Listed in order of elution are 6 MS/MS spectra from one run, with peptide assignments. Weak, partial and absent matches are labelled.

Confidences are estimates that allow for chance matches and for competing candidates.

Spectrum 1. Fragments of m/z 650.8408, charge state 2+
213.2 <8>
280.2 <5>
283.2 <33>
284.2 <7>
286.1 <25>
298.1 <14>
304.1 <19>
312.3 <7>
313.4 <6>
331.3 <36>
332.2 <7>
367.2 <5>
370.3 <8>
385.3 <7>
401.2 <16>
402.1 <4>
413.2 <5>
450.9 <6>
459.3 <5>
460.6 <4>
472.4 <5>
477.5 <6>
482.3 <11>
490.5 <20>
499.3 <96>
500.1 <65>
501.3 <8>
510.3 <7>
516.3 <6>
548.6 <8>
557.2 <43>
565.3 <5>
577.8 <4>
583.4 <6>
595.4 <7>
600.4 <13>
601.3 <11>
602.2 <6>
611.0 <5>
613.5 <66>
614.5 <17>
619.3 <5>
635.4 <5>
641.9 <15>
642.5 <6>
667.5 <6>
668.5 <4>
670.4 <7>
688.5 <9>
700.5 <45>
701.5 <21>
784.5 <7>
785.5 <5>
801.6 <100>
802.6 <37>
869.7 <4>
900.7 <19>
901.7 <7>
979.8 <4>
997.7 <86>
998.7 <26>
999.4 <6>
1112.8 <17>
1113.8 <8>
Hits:
* TSDPVTSPGKPSK, 99%
Chemical formula: C55H93N15O21
Bonds covered: 10 of 12
Annotation:
213.2 <8> unassigned
280.2 <5> unassigned
283.2 <33> unassigned
284.2 <7> unassigned
286.1 <25> b3-H2O
298.1 <14> unassigned
304.1 <19> b3
312.3 <7> unassigned
313.4 <6> unassigned
331.3 <36> y3
332.2 <7> unassigned
367.2 <5> unassigned
370.3 <8> unassigned
385.3 <7> unassigned
401.2 <16> b4
402.1 <4> b4 iso1
413.2 <5> unassigned
450.9 <6> y9^2
459.3 <5> y4
460.6 <4> unassigned
472.4 <5> a5
477.5 <6> unassigned
482.3 <11> b5-H2O
490.5 <20> y10-H2O^2
499.3 <96> y10^2
500.1 <65> unassigned
501.3 <8> unassigned
510.3 <7> unassigned
516.3 <6> y5
548.6 <8> unassigned
557.2 <43> y11^2
565.3 <5> unassigned
577.8 <4> unassigned
583.4 <6> b6-H2O
595.4 <7> unassigned
600.4 <13> y12^2
601.3 <11> unassigned
602.2 <6> unassigned
611.0 <5> unassigned
613.5 <66> y6
614.5 <17> y6 iso1
619.3 <5> unassigned
635.4 <5> unassigned
641.9 <15> prec-H2O^2
642.5 <6> unassigned
667.5 <6> unassigned
668.5 <4> unassigned
670.4 <7> b7-H2O
688.5 <9> b7
700.5 <45> y7
701.5 <21> y7 iso1
784.5 <7> y8-NH3
785.5 <5> b8
801.6 <100> y8
802.6 <37> y8 iso1
869.7 <4> unassigned
900.7 <19> y9
901.7 <7> y9 iso1
979.8 <4> y10-H2O
997.7 <86> y10
998.7 <26> y10 iso1
999.4 <6> unassigned
1112.8 <17> y11
1113.8 <8> y11 iso1

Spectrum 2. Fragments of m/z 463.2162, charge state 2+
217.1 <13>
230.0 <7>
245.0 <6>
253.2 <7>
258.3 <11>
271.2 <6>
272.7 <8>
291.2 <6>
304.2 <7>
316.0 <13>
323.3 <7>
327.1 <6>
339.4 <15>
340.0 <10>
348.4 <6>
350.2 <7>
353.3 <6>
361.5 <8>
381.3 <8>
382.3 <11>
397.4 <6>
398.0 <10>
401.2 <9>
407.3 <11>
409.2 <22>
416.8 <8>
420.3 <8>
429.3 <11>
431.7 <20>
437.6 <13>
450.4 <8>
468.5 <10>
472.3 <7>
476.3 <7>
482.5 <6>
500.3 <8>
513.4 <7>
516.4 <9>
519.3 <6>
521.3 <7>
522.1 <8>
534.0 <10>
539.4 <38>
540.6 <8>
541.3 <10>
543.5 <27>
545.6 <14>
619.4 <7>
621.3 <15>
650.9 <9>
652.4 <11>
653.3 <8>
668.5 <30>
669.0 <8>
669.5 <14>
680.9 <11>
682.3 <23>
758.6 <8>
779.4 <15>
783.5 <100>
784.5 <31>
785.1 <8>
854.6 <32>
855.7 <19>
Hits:
* AADEASSFK, 99%
Chemical formula: C39H60N10O16
Bonds covered: 6 of 8
Annotation:
217.1 <13> unassigned
230.0 <7> unassigned
245.0 <6> unassigned
253.2 <7> unassigned
258.3 <11> b3
271.2 <6> unassigned
272.7 <8> unassigned
291.2 <6> unassigned
304.2 <7> unassigned
316.0 <13> unassigned
323.3 <7> unassigned
327.1 <6> unassigned
339.4 <15> unassigned
340.0 <10> unassigned
348.4 <6> unassigned
350.2 <7> unassigned
353.3 <6> unassigned
361.5 <8> unassigned
381.3 <8> y3
382.3 <11> unassigned
397.4 <6> unassigned
398.0 <10> unassigned
401.2 <9> unassigned
407.3 <11> unassigned
409.2 <22> unassigned
416.8 <8> unassigned
420.3 <8> unassigned
429.3 <11> unassigned
431.7 <20> unassigned
437.6 <13> unassigned
450.4 <8> y4-H2O
468.5 <10> unassigned
472.3 <7> unassigned
476.3 <7> unassigned
482.5 <6> unassigned
500.3 <8> unassigned
513.4 <7> unassigned
516.4 <9> unassigned
519.3 <6> unassigned
521.3 <7> y5-H2O
522.1 <8> unassigned
534.0 <10> unassigned
539.4 <38> y5
540.6 <8> y5 iso1
541.3 <10> unassigned
543.5 <27> unassigned
545.6 <14> unassigned
619.4 <7> unassigned
621.3 <15> unassigned
650.9 <9> unassigned
652.4 <11> unassigned
653.3 <8> unassigned
668.5 <30> y6
669.0 <8> unassigned
669.5 <14> unassigned
680.9 <11> unassigned
682.3 <23> unassigned
758.6 <8> unassigned
779.4 <15> b8
783.5 <100> y7
784.5 <31> y7 iso1
785.1 <8> unassigned
854.6 <32> y8
855.7 <19> y8 iso1

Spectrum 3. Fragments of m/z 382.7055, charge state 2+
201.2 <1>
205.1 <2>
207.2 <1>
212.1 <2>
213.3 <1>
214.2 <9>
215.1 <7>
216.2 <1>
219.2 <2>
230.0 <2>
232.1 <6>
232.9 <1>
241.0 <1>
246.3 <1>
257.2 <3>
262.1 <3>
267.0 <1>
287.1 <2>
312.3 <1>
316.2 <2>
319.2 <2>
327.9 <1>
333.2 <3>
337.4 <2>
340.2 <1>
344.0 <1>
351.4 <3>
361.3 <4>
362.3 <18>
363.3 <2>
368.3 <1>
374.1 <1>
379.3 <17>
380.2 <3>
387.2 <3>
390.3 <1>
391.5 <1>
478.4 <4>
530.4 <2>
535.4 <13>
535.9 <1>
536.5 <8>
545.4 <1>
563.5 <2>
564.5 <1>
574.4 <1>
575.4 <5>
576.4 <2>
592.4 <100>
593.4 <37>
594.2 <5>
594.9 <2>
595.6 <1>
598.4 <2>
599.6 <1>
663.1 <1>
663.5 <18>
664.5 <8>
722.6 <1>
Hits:
* TAGGVFGR, 99%
Chemical formula: C33H53N11O10
Bonds covered: 6 of 7
Annotation:
201.2 <1> unassigned
205.1 <2> unassigned
207.2 <1> unassigned
212.1 <2> b3-H2O
213.3 <1> unassigned
214.2 <9> y2-H2O
215.1 <7> unassigned
216.2 <1> unassigned
219.2 <2> unassigned
230.0 <2> unassigned
232.1 <6> y2
232.9 <1> unassigned
241.0 <1> unassigned
246.3 <1> unassigned
257.2 <3> unassigned
262.1 <3> unassigned
267.0 <1> unassigned
287.1 <2> unassigned
312.3 <1> unassigned
316.2 <2> unassigned
319.2 <2> unassigned
327.9 <1> unassigned
333.2 <3> unassigned
337.4 <2> unassigned
340.2 <1> unassigned
344.0 <1> unassigned
351.4 <3> unassigned
361.3 <4> y3-H2O
362.3 <18> y3-NH3
363.3 <2> y3-NH3 iso1
368.3 <1> unassigned
374.1 <1> unassigned
379.3 <17> y3
380.2 <3> y3 iso1
387.2 <3> unassigned
390.3 <1> unassigned
391.5 <1> unassigned
478.4 <4> y4
530.4 <2> unassigned
535.4 <13> y5
535.9 <1> unassigned
536.5 <8> unassigned
545.4 <1> unassigned
563.5 <2> unassigned
564.5 <1> unassigned
574.4 <1> unassigned
575.4 <5> y6-NH3
576.4 <2> y6-NH3 iso1
592.4 <100> y6
593.4 <37> y6 iso1
594.2 <5> unassigned
594.9 <2> unassigned
595.6 <1> unassigned
598.4 <2> unassigned
599.6 <1> unassigned
663.1 <1> unassigned
663.5 <18> y7
664.5 <8> y7 iso1
722.6 <1> unassigned

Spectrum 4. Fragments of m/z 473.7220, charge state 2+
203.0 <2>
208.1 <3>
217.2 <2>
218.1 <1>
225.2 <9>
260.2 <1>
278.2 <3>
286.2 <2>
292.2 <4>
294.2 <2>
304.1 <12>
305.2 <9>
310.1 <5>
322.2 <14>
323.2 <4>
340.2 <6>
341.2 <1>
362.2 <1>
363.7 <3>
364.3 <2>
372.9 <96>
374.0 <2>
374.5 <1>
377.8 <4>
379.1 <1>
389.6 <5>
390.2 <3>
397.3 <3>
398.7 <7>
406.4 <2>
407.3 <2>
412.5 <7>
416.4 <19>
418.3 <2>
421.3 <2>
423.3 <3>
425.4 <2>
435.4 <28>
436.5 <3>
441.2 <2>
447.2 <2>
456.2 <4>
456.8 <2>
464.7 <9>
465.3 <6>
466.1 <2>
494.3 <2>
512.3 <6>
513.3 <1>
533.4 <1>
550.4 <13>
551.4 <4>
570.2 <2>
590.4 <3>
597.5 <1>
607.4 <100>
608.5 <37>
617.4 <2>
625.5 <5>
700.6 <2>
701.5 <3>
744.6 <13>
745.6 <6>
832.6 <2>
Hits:
* DSHGDIFR, 99%
Chemical formula: C40H59N13O14
Bonds covered: 6 of 7
Annotation:
203.0 <2> unassigned
208.1 <3> unassigned
217.2 <2> unassigned
218.1 <1> unassigned
225.2 <9> unassigned
260.2 <1> unassigned
278.2 <3> unassigned
286.2 <2> unassigned
292.2 <4> unassigned
294.2 <2> unassigned
304.1 <12> unassigned
305.2 <9> unassigned
310.1 <5> unassigned
322.2 <14> b3-H2O
323.2 <4> unassigned
340.2 <6> b3
341.2 <1> unassigned
362.2 <1> unassigned
363.7 <3> unassigned
364.3 <2> unassigned
372.9 <96> y6^2
374.0 <2> unassigned
374.5 <1> unassigned
377.8 <4> unassigned
379.1 <1> unassigned
389.6 <5> unassigned
390.2 <3> unassigned
397.3 <3> b4
398.7 <7> unassigned
406.4 <2> unassigned
407.3 <2> unassigned
412.5 <7> unassigned
416.4 <19> y7^2
418.3 <2> unassigned
421.3 <2> unassigned
423.3 <3> unassigned
425.4 <2> unassigned
435.4 <28> y3
436.5 <3> y3 iso1
441.2 <2> unassigned
447.2 <2> unassigned
456.2 <4> unassigned
456.8 <2> unassigned
464.7 <9> prec-H2O^2
465.3 <6> unassigned
466.1 <2> unassigned
494.3 <2> b5-H2O
512.3 <6> b5
513.3 <1> b5 iso1
533.4 <1> unassigned
550.4 <13> y4
551.4 <4> y4 iso1
570.2 <2> unassigned
590.4 <3> y5-NH3
597.5 <1> unassigned
607.4 <100> y5
608.5 <37> y5 iso1
617.4 <2> unassigned
625.5 <5> b6
700.6 <2> unassigned
701.5 <3> unassigned
744.6 <13> y6
745.6 <6> y6 iso1
832.6 <2> unassigned

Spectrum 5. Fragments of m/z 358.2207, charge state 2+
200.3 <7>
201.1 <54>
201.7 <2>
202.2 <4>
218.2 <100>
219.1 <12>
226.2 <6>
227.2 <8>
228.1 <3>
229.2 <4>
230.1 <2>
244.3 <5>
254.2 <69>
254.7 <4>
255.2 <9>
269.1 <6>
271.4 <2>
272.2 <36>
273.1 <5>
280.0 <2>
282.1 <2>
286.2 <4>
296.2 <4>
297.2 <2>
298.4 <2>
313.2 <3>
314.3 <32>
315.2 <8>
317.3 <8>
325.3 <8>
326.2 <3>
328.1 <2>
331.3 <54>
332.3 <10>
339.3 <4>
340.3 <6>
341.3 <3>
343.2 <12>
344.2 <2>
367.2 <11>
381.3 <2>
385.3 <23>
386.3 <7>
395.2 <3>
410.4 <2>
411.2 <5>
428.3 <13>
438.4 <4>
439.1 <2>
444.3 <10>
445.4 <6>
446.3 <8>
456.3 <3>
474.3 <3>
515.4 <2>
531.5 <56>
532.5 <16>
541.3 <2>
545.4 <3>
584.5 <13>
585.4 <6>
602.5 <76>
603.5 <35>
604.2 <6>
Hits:
* [Acetyl]-ASALALK, 80%
* LLASSPK, 10%
Annotation, assuming the first:
200.3 <7> unassigned
201.1 <54> b2
201.7 <2> unassigned
202.2 <4> unassigned
218.2 <100> unassigned
219.1 <12> unassigned
226.2 <6> unassigned
227.2 <8> unassigned
228.1 <3> unassigned
229.2 <4> unassigned
230.1 <2> unassigned
244.3 <5> unassigned
254.2 <69> b3-H2O
254.7 <4> unassigned
255.2 <9> unassigned
269.1 <6> unassigned
271.4 <2> unassigned
272.2 <36> b3
273.1 <5> unassigned
280.0 <2> unassigned
282.1 <2> unassigned
286.2 <4> unassigned
296.2 <4> unassigned
297.2 <2> unassigned
298.4 <2> unassigned
313.2 <3> unassigned
314.3 <32> unassigned
315.2 <8> unassigned
317.3 <8> unassigned
325.3 <8> unassigned
326.2 <3> unassigned
328.1 <2> unassigned
331.3 <54> y3
332.3 <10> unassigned
339.3 <4> unassigned
340.3 <6> unassigned
341.3 <3> unassigned
343.2 <12> unassigned
344.2 <2> unassigned
367.2 <11> b4-H2O
381.3 <2> unassigned
385.3 <23> b4
386.3 <7> b4 iso1
395.2 <3> unassigned
410.4 <2> unassigned
411.2 <5> unassigned
428.3 <13> a5
438.4 <4> unassigned
439.1 <2> unassigned
444.3 <10> y4
445.4 <6> unassigned
446.3 <8> unassigned
456.3 <3> b5
474.3 <3> unassigned
515.4 <2> unassigned
531.5 <56> unassigned
532.5 <16> unassigned
541.3 <2> unassigned
545.4 <3> unassigned
584.5 <13> y6-H2O
585.4 <6> unassigned
602.5 <76> y6
603.5 <35> y6 iso1
604.2 <6> unassigned

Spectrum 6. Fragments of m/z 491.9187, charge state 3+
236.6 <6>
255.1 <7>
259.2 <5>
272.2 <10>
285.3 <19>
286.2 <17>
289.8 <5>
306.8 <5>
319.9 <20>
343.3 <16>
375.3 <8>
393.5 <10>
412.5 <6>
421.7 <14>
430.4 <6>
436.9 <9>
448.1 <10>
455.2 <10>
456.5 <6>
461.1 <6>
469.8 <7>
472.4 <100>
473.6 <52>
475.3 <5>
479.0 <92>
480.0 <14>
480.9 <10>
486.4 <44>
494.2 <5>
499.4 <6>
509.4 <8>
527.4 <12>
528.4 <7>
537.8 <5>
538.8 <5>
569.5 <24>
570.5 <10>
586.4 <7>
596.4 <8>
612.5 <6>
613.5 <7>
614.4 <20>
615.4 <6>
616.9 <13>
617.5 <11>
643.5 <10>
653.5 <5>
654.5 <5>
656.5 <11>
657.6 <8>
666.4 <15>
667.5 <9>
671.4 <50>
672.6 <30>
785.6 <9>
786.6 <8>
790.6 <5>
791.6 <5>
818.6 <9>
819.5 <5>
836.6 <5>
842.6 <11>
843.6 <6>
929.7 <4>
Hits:
* DRAPSSGFSPPVTR, 99%
Chemical formula: C63H100N20O21
Bonds covered: 9 of 13
Annotation:
236.6 <6> unassigned
255.1 <7> unassigned
259.2 <5> unassigned
272.2 <10> b2
285.3 <19> y5^2
286.2 <17> unassigned
289.8 <5> unassigned
306.8 <5> unassigned
319.9 <20> unassigned
343.3 <16> b3
375.3 <8> y3
393.5 <10> y7-H2O^2
412.5 <6> unassigned
421.7 <14> unassigned
430.4 <6> unassigned
436.9 <9> unassigned
448.1 <10> unassigned
455.2 <10> unassigned
456.5 <6> unassigned
461.1 <6> unassigned
469.8 <7> unassigned
472.4 <100> y4
473.6 <52> unassigned
475.3 <5> unassigned
479.0 <92> unassigned
480.0 <14> unassigned
480.9 <10> unassigned
486.4 <44> prec-H2O^3
494.2 <5> unassigned
499.4 <6> a5
509.4 <8> unassigned
527.4 <12> b5
528.4 <7> unassigned
537.8 <5> unassigned
538.8 <5> unassigned
569.5 <24> y5
570.5 <10> y5 iso1
586.4 <7> a6
596.4 <8> b6-H2O
612.5 <6> unassigned
613.5 <7> unassigned
614.4 <20> b6
615.4 <6> b6 iso1
616.9 <13> unassigned
617.5 <11> unassigned
643.5 <10> unassigned
653.5 <5> unassigned
654.5 <5> unassigned
656.5 <11> y6
657.6 <8> unassigned
666.4 <15> unassigned
667.5 <9> unassigned
671.4 <50> b7
672.6 <30> unassigned
785.6 <9> unassigned
786.6 <8> unassigned
790.6 <5> unassigned
791.6 <5> unassigned
818.6 <9> b8
819.5 <5> b8 iso1
836.6 <5> unassigned
842.6 <11> y8-H2O
843.6 <6> unassigned
929.7 <4> unassigned

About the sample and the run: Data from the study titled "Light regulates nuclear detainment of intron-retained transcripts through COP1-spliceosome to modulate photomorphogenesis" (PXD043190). In terms of species, the sample is from Arabidopsis thaliana. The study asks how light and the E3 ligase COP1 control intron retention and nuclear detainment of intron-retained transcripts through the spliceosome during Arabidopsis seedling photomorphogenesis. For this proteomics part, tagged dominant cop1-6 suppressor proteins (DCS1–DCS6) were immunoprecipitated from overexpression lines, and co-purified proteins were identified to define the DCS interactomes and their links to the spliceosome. Sample conditions: genotype: DCS4 overexpression (Flag tag); treatment: immunoprecipitation bait DCS4 (Flag tag). The protease used was trypsin. Spectra were acquired by HCD fragmentation; the instrument was Orbitrap Fusion. The fragment scans are low resolution (about ±0.5 m/z).